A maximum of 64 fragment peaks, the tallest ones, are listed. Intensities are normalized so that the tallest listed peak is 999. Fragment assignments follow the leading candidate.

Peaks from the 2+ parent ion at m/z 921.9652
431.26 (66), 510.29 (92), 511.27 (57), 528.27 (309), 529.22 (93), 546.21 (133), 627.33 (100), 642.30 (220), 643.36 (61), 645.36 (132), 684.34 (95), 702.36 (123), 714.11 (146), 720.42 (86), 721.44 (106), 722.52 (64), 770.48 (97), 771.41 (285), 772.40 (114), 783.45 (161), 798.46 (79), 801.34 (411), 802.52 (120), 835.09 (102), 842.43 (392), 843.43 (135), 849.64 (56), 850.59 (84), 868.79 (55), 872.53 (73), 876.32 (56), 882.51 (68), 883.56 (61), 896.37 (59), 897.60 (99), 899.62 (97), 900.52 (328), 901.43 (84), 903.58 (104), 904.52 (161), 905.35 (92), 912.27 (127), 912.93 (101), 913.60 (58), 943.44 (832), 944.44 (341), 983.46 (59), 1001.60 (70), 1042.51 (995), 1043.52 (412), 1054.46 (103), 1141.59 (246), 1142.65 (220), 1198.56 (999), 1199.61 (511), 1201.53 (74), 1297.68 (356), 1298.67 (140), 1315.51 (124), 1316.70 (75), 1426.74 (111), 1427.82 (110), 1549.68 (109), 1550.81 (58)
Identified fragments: [(1198.56, "y11"), (1042.51, "y9"), (943.44, "y8"), (1199.61, "y11 iso1"), (1043.52, "y9 iso1"), (801.34, "b8"), (842.43, "y7"), (1297.68, "y12"), (944.44, "y8 iso1"), (900.52, "b9"), (528.27, "y4"), (771.41, "y6"), (1141.59, "y10"), (642.30, "y5"), (1142.65, "y10 iso1"), (783.45, "b8-H2O"), (714.11, "y13^2+"), (1298.67, "y12 iso1"), (843.43, "y7 iso1"), (546.21, "b5"), (645.36, "b6"), (1315.51, "b13"), (702.36, "b7"), (802.52, "b8 iso1"), (772.40, "y6 iso1"), (1426.74, "y13"), (1427.82, "y13 iso1"), (1549.68, "b15"), (1054.46, "b11-H2O"), (835.09, "y15^2+"), (912.93, "p-H2O^2+"), (627.33, "b6-H2O"), (770.48, "y14^2+"), (684.34, "b7-H2O"), (529.22, "y4 iso1"), (510.29, "y4-H2O"), (901.43, "b9 iso1"), (1316.70, "b13 iso1"), (1201.53, "b12"), (872.53, "a9"), (1001.60, "b10"), (882.51, "b9-H2O"), (431.26, "y3"), (643.36, "y5 iso1"), (983.46, "b10-H2O"), (1550.81, "b15 iso1")]
Interpretation: SSEIEVGVVTAENPHFK (prob. 0.99)
Formula: C81H127N21O28
Calculated monoisotopic mass: 1841.9159 Da
Precursor mass error: -0.1 ppm
Bond coverage: 14 of 16
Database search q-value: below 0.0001
Precursor neutral mass: 1841.916 Da
Order not shown by the fragments: F16-K17

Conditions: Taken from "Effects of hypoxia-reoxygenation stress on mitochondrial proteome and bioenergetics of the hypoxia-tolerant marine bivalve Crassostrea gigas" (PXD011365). Taxonomy: Magallana gigas. Experimental condition: material: gill mitochondria; extract: phosphoprotein-enriched mitochondrial proteins. Proteolytic enzyme: trypsin. Expect fragment mass errors of up to 0.5 m/z.